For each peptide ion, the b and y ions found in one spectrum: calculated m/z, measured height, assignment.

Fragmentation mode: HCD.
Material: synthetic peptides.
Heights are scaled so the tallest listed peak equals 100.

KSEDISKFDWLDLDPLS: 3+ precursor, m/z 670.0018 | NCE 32
* pico m/z 106.050, int. 18 (y1)
* pico m/z 216.134, int. 6 (b2)
* pico m/z 219.134, int. 5 (y2)
* pico m/z 316.187, int. 23 (y3)
* pico m/z 345.177, int. 2 (b3)
* pico m/z 431.214, int. 1 (y4)
* pico m/z 460.204, int. 10 (b4)
* pico m/z 525.759, int. 5 (b9^2)
* pico m/z 573.288, int. 16 (b5)
* pico m/z 618.798, int. 11 (b10^2)
* pico m/z 660.320, int. 7 (b6)
* pico m/z 675.340, int. 18 (b11^2)
* pico m/z 732.854, int. 53 (b12^2)
* pico m/z 788.415, int. 4 (b7)
* pico m/z 789.396, int. 16 (b13^2)
* pico m/z 846.909, int. 100 (b14^2)
* pico m/z 895.436, int. 3 (b15^2)
* pico m/z 935.483, int. 2 (b8)
* pico m/z 951.978, int. 1 (b16^2)
* pico m/z 1050.510, int. 6 (b9)
* pico m/z 1236.589, int. 2 (b10)

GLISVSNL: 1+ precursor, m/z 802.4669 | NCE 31
* pico m/z 171.113, int. 42 (b2)
* pico m/z 246.145, int. 40 (y2)
* pico m/z 284.197, int. 91 (b3)
* pico m/z 333.177, int. 44 (y3)
* pico m/z 371.229, int. 100 (b4)
* pico m/z 432.245, int. 16 (y4)
* pico m/z 470.297, int. 20 (b5)
* pico m/z 519.277, int. 20 (y5)
* pico m/z 557.329, int. 13 (b6)

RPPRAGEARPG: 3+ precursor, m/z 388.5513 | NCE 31
* pico m/z 173.092, int. 52 (y2)
* pico m/z 254.161, int. 45 (b2)
* pico m/z 318.190, int. 3 (b6^2)
* pico m/z 329.193, int. 6 (y3)
* pico m/z 351.214, int. 7 (b3)
* pico m/z 382.712, int. 22 (b7^2)
* pico m/z 400.230, int. 45 (y4)
* pico m/z 418.230, int. 22 (b8^2)
* pico m/z 455.746, int. 67 (y9^2)
* pico m/z 504.273, int. 100 (y10^2)
* pico m/z 529.273, int. 13 (y5)
* pico m/z 586.294, int. 27 (y6)
* pico m/z 657.331, int. 23 (y7)
* pico m/z 835.453, int. 3 (b8)

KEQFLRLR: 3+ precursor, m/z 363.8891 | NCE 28
* pico m/z 175.119, int. 4 (y1)
* pico m/z 288.203, int. 2 (y2)
* pico m/z 352.732, int. 3 (y5^2)
* pico m/z 416.761, int. 24 (y6^2)
* pico m/z 481.283, int. 100 (y7^2)

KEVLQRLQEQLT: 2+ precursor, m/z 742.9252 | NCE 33
* pico m/z 120.066, int. 19 (y1)
* pico m/z 233.150, int. 18 (y2)
* pico m/z 258.145, int. 18 (b2)
* pico m/z 357.213, int. 22 (b3)
* pico m/z 361.208, int. 4 (y3)
* pico m/z 377.732, int. 2 (b6^2)
* pico m/z 434.274, int. 2 (b7^2)
* pico m/z 470.297, int. 9 (b4)
* pico m/z 498.303, int. 14 (b8^2)
* pico m/z 562.825, int. 35 (b9^2)
* pico m/z 598.356, int. 3 (b5)
* pico m/z 626.854, int. 100 (b10^2)
* pico m/z 683.396, int. 36 (b11^2)
* pico m/z 754.457, int. 10 (b6)
* pico m/z 867.541, int. 12 (b7)
* pico m/z 887.495, int. 9 (y7)
* pico m/z 995.600, int. 18 (b8)
* pico m/z 1015.553, int. 13 (y8)
* pico m/z 1124.642, int. 20 (b9)
* pico m/z 1128.637, int. 19 (y9)
* pico m/z 1227.706, int. 18 (y10)
* pico m/z 1252.701, int. 9 (b10)
* pico m/z 1356.748, int. 4 (y11)